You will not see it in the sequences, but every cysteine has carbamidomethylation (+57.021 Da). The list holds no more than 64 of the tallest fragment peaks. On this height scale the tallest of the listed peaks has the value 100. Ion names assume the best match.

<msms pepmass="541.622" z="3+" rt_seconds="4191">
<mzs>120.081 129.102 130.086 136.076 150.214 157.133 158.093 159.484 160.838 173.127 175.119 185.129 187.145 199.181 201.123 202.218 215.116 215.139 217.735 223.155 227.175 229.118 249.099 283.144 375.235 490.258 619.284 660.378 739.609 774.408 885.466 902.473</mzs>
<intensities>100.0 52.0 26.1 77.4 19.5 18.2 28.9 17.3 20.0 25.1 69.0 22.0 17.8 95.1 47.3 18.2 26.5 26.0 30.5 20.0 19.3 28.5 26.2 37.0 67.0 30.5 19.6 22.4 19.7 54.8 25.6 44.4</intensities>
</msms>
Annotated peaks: 199.181 is a_2+; 175.119 is y_1+; 375.235 is y_3+; 774.408 is y_7+; 902.473 is y_8+; 490.258 is y_4+; 158.093 is y_1-NH3+; 660.378 is y_6+; 227.175 is b_2+
Suggested sequence: LLDLEHQNAVDLSR
Match confidence: 99%
Modifications: none; Formula: C69H115N21O24; Calculated monoisotopic mass: 1621.8424 Da; Explained intensity: 37%; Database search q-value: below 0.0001; Residues whose order the peaks leave open: D3-H6, A9-V10, L12-S13

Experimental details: The study covers Candida albicans and Proteus mirabilis HI4320. Recorded for this sample: strain: HI4320; medium: KBM cell culture medium; treatment: none (unconditioned medium); time: 5 h. Cleaved with trypsin. The spectra were recorded on Q Exactive HF.